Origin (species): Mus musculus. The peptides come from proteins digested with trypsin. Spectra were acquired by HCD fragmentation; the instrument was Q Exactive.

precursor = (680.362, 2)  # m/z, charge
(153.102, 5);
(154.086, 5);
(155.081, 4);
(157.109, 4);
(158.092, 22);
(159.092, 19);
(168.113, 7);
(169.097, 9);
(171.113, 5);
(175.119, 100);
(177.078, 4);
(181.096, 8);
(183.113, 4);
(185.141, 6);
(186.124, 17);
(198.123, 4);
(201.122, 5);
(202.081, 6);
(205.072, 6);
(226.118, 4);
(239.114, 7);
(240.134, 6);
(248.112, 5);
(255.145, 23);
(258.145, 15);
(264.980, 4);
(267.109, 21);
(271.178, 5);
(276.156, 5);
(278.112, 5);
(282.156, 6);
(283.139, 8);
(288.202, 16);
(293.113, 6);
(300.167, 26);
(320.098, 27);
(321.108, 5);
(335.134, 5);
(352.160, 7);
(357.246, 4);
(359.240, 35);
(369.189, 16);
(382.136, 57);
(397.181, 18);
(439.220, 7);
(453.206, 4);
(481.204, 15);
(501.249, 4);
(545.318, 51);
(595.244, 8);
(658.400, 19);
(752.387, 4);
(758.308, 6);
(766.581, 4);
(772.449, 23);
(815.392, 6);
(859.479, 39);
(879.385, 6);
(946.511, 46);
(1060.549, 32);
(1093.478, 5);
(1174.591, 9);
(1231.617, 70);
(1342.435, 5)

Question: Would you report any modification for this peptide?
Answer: No, none.

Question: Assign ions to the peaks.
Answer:
175.119 y1+
1231.617 y11+
545.318 y4+
946.511 y8+
859.479 y7+
359.240 y3+
1060.549 y9+
300.167 b3+
772.449 y6+
158.092 y1-NH3+
658.400 y5+
159.092 immonium W
397.181 b4-NH3+
186.124 b2+
288.202 y2+
169.097 b2-NH3+
1174.591 y10+
283.139 b3-NH3+
168.113 b2-H2O+
282.156 b3-H2O+
815.392 b8+
202.081 internal NS
271.178 y2-NH3+
157.109 y1-H2O+
501.249 b5+

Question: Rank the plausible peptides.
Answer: KGNNSSNIWALR
Conf.: 99%